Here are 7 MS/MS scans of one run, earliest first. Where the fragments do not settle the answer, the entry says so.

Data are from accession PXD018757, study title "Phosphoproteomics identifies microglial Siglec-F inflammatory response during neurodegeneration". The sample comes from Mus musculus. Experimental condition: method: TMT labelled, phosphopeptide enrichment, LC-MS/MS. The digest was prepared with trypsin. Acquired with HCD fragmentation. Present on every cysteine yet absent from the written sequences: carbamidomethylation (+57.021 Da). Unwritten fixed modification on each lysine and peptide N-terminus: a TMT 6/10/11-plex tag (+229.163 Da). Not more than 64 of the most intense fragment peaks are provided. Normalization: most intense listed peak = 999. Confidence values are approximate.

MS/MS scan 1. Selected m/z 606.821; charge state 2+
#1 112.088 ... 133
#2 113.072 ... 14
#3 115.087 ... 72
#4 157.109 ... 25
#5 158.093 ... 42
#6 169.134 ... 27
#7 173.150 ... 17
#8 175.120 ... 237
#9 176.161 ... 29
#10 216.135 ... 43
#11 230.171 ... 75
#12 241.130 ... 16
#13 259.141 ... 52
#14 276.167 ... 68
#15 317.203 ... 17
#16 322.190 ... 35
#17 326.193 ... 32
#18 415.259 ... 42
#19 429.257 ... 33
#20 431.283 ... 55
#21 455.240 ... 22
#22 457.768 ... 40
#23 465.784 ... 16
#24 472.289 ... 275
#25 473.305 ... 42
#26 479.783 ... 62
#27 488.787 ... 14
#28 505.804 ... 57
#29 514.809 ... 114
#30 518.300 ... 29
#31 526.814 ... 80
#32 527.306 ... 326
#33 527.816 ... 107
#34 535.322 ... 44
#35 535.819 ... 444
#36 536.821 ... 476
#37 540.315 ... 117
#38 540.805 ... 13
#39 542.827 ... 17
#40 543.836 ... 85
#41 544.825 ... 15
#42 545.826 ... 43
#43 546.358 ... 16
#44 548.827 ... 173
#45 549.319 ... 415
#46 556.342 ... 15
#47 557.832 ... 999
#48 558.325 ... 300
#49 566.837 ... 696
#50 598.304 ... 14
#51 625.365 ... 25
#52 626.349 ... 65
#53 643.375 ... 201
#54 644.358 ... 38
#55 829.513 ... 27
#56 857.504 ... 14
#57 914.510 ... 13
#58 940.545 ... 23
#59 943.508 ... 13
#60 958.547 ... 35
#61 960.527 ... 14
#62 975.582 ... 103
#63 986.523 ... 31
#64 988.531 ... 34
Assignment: SRTS(ph)PVTR
Certainty: high
Other possibilities: SRT(ph)SPVTR, very low
What each peak is, taking the likeliest candidate: 112.088: imm R-NH3, 157.109: y1-H2O+, 158.093: y1-NH3+, 175.120: y1+, 230.171: intact tag, 259.141: y2-NH3+, 276.167: y2+, 317.203: b1+, 322.190: b4-H3PO4++, 472.289: y4+, 473.305: b2+, 546.358: a3+, 556.342: b3-H2O+, 557.832: prec-H3PO4++, 598.304: prec-NH3++, 643.375: b4-H3PO4+, 940.545: b7-H3PO4+

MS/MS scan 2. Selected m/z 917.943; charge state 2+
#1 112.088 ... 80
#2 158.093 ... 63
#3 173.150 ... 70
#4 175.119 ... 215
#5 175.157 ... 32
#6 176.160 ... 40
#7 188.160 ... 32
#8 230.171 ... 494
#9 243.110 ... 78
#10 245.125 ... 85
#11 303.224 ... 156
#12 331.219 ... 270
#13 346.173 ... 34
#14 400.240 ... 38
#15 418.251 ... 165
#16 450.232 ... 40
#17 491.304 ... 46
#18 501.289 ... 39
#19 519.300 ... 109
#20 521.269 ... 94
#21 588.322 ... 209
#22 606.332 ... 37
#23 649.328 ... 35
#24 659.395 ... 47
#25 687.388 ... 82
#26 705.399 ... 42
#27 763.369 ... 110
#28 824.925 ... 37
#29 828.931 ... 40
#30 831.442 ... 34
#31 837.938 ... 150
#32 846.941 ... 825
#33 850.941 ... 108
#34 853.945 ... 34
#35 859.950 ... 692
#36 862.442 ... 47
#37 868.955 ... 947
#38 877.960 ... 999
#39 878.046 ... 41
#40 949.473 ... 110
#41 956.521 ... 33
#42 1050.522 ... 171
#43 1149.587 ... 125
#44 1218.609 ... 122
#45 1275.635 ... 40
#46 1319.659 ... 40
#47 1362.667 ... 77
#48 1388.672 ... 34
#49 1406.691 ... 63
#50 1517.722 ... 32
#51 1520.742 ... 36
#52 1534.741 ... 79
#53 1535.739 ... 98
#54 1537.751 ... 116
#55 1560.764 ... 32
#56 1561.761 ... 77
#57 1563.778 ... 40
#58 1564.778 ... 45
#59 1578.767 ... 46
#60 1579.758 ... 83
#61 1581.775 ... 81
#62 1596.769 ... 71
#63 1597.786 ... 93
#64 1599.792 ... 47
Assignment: TSTS(ph)VTSVNQASTSR
Certainty: high
Other possibilities: TSTSVT(ph)SVNQASTSR, very low
What each peak is, taking the likeliest candidate: 112.088: imm R-NH3, 158.093: y1-NH3+, 175.119: y1+, 230.171: intact tag, 243.110: internal NQ, 245.125: y2-NH3+, 303.224: a1+, 331.219: b1+, 346.173: y3-NH3+, 400.240: b2-H2O+, 418.251: b2+, 450.232: y4+, 491.304: a3+, 501.289: b3-H2O+, 519.300: b3+, 521.269: y5+, 588.322: b4-H3PO4+, 649.328: y6+, 687.388: b5-H3PO4+, 763.369: y7+, 862.442: y8+, 868.955: prec-H3PO4++, 949.473: y9+, 1050.522: y10+, 1149.587: y11+, 1218.609: y12-H3PO4+, 1319.659: y13-H3PO4+, 1406.691: y14-H3PO4+

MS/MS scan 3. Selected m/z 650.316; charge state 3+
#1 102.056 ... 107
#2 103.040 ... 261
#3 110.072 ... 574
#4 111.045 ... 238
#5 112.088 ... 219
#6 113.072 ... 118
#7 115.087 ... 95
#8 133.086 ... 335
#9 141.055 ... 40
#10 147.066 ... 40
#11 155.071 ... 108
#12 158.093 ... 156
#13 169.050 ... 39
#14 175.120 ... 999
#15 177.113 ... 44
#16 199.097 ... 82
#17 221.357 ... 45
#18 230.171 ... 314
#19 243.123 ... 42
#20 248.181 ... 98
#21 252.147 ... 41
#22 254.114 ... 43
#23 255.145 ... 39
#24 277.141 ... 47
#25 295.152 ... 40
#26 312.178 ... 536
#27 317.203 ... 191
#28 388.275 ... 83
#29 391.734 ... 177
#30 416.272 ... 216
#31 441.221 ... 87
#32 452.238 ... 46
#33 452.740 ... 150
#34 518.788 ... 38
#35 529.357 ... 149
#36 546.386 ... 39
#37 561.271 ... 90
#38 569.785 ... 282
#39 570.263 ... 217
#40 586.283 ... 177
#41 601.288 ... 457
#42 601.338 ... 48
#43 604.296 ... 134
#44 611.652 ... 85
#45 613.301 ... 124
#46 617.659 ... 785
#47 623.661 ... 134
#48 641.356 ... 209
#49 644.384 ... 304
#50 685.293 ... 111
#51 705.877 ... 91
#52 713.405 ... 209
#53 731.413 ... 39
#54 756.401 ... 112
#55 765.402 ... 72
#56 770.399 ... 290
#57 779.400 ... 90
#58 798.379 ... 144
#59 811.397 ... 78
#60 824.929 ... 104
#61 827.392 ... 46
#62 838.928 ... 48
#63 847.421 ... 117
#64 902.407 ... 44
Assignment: SVLDS(ph)PSRLDEEHR
Certainty: high
What each peak is: 102.056: imm E, 110.072: imm H, 112.088: imm R-NH3, 158.093: y1-NH3+, 175.120: y1+, 230.171: intact tag, 295.152: y2-NH3+, 312.178: y2+, 317.203: b1+, 388.275: a2+, 416.272: b2+, 441.221: y3+, 529.357: b3+, 561.271: y9-NH3++, 569.785: y9++, 570.263: y4+, 604.296: y10-H3PO4++, 617.659: prec-H3PO4+++, 641.356: b10-H3PO4++, 644.384: b4+, 685.293: y5+, 705.877: b11-H3PO4++, 713.405: b5-H3PO4+, 770.399: b12-H3PO4++, 798.379: y6+, 838.928: b13-H3PO4++

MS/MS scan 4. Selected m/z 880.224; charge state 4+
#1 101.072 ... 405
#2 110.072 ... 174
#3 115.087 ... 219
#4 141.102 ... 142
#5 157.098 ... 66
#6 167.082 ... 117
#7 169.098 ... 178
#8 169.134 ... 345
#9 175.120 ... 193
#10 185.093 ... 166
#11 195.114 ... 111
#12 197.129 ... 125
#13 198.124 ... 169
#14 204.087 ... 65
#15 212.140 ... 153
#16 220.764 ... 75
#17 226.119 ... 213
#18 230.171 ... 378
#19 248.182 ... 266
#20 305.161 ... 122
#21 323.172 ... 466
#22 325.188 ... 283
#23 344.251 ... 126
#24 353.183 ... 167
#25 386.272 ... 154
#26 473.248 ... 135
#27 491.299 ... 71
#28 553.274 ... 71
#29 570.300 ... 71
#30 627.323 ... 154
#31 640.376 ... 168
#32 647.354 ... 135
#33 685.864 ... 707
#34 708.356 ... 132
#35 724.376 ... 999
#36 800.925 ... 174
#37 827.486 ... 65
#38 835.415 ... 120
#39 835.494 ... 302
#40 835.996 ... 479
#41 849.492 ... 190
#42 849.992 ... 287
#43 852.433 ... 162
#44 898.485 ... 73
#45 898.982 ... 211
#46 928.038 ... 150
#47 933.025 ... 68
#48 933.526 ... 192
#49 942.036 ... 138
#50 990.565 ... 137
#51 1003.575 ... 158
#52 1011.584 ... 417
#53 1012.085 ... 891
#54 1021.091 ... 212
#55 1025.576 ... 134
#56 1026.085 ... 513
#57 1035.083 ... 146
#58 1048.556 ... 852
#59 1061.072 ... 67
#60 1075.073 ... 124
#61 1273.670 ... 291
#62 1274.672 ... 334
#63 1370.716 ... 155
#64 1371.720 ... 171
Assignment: RANS(ph)VQAARPAPAPVPSPAPPQPVQPGPPGGSR
Certainty: high
What each peak is: 101.072: imm Q, 175.120: y1+, 230.171: intact tag, 305.161: y7-H2O++, 323.172: internal PPQ, 325.188: internal QPV, 353.183: internal PSPA, 386.272: b1+, 473.248: y5+, 553.274: y6-NH3+, 570.300: y6+, 627.323: y7+, 640.376: b4-H3PO4+, 647.354: internal PPQPVQ, 685.864: y14++, 724.376: y8+, 835.415: y9-NH3+, 849.492: b15-H3PO4++, 849.992: b15-H3PO4++ M+1, 852.433: y9+, 898.485: b15++, 1025.576: b19-H3PO4++, 1048.556: y11+, 1273.670: y13+, 1274.672: y13+ M+1, 1370.716: y14+, 1371.720: y14+ M+1

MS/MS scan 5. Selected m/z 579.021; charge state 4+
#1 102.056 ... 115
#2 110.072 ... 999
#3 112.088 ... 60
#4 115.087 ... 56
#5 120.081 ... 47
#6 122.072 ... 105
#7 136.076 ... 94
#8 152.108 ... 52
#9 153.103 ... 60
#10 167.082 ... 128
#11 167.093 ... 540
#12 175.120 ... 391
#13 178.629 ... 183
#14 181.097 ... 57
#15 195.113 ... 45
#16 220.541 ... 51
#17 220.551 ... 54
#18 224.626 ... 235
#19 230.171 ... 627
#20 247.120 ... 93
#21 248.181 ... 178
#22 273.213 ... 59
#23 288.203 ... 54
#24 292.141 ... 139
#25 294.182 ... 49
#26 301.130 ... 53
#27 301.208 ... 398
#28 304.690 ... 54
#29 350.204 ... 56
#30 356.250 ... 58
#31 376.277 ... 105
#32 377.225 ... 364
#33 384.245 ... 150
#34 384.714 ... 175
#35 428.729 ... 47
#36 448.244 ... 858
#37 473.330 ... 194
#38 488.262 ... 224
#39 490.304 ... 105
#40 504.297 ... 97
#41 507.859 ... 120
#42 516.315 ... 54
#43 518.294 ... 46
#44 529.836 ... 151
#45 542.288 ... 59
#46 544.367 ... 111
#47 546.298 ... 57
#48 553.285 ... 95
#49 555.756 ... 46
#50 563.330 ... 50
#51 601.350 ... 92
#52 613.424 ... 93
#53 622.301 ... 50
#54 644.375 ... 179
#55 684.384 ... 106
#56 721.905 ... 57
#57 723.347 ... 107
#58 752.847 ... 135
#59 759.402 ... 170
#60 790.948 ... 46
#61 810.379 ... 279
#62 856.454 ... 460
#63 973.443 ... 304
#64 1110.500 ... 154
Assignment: AM(ox)PPPS(ph)PSLHYSTLSCSR
Certainty: moderate
Other possibilities: AM(ox)PPPSPS(ph)LHYSTLSCSR, very low
What each peak is, taking the likeliest candidate: 110.072: imm H, 112.088: imm R-NH3, 136.076: imm Y, 175.120: y1+, 230.171: intact tag, 273.213: a1+, 301.208: b1+, 384.245: b2-CH4SO+, 448.244: b2+, 555.756: y9++, 622.301: y5+, 723.347: y6+, 810.379: y7+, 973.443: y8+, 1110.500: y9+

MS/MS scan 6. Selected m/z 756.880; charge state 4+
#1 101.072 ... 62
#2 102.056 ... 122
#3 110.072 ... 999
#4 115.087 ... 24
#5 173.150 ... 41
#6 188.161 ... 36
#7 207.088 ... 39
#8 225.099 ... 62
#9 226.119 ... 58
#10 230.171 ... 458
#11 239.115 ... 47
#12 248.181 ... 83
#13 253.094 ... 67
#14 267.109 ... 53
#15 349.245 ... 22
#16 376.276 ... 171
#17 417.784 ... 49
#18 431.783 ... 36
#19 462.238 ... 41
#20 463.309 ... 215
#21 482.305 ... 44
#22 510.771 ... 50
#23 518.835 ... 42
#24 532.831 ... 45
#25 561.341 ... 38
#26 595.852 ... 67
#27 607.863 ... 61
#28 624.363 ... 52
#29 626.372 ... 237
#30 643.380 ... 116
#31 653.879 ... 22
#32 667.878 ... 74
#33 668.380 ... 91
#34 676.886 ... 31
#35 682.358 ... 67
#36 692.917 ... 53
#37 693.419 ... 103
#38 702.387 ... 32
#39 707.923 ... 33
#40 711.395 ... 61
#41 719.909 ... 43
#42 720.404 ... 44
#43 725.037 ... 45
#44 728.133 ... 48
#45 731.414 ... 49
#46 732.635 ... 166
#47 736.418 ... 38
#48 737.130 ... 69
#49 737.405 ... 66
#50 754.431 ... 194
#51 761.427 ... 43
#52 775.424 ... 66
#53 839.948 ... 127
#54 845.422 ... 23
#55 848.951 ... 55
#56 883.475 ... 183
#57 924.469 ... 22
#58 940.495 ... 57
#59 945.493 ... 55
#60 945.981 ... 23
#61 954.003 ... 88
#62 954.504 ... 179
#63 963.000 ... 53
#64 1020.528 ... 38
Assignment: FKQTTGS(ph)GSSQELDHEQYSK
Certainty: high
What each peak is: 101.072: imm Q, 102.056: imm E, 110.072: imm H, 225.099: internal DH-CO, 230.171: intact tag, 239.115: internal HE-CO, 253.094: internal DH, 267.109: internal HE, 349.245: a1+, 376.276: y1+, 431.783: b3++, 463.309: y2+, 482.305: b4++, 510.771: y6++, 532.831: b5++, 561.341: b6++, 595.852: b7-H3PO4++, 624.363: b8-H3PO4++, 626.372: y3+, 667.878: b9-H3PO4++, 668.380: b9-H3PO4++ M+1, 711.395: b10-H3PO4++, 736.418: y4-H2O+, 737.405: y4-NH3+, 754.431: y4+, 775.424: b11-H3PO4++, 839.948: b12-H3PO4++, 883.475: y5+, 954.003: b14-H3PO4++, 954.504: b14-H3PO4++ M+1, 1020.528: y6+

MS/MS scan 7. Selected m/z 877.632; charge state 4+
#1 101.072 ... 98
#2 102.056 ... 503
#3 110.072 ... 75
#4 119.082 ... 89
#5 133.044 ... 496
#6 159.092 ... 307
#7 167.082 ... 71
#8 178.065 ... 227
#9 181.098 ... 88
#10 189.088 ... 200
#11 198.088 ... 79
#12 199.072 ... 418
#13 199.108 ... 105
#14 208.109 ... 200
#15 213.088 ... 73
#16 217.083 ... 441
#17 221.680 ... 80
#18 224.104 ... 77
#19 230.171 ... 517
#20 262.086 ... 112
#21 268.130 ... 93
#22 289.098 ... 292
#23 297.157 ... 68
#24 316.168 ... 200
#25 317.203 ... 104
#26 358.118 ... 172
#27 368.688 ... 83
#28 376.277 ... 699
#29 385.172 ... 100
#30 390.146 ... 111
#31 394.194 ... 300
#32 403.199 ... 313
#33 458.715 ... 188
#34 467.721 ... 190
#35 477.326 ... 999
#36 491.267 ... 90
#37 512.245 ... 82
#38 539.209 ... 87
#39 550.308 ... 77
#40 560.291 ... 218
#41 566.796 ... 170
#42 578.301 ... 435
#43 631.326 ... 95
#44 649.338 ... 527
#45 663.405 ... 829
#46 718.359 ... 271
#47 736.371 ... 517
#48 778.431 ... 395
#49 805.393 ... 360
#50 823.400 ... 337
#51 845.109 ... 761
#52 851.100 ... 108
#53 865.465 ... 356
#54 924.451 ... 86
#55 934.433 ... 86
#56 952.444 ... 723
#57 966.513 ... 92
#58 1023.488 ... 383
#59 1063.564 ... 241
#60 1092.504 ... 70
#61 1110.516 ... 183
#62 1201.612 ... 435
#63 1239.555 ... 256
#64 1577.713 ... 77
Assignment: SSSSASSEASETCQSVSECSS(ph)PTSDWTK
Certainty: high
What each peak is: 101.072: imm Q, 102.056: imm E, 133.044: imm C(cam), 159.092: imm W, 181.098: internal PT-H2O, 189.088: internal TS, 199.072: internal SE-H2O, 199.108: internal PT, 217.083: internal SE, 230.171: intact tag, 262.086: internal TC, 289.098: internal CQ, 317.203: b1+, 376.277: y1+, 390.146: internal TCQ, 477.326: y2+, 491.267: b3+, 550.308: a4+, 560.291: b4-H2O+, 566.796: y8-H3PO4++, 578.301: b4+, 631.326: b5-H2O+, 649.338: b5+, 663.405: y3+, 718.359: b6-H2O+, 736.371: b6+, 778.431: y4+, 805.393: b7-H2O+, 823.400: b7+, 865.465: y5+, 924.451: a8+, 934.433: b8-H2O+, 952.444: b8+, 966.513: y6+, 1023.488: b9+, 1063.564: y7+, 1092.504: b10-H2O+, 1110.516: b10+, 1239.555: b11+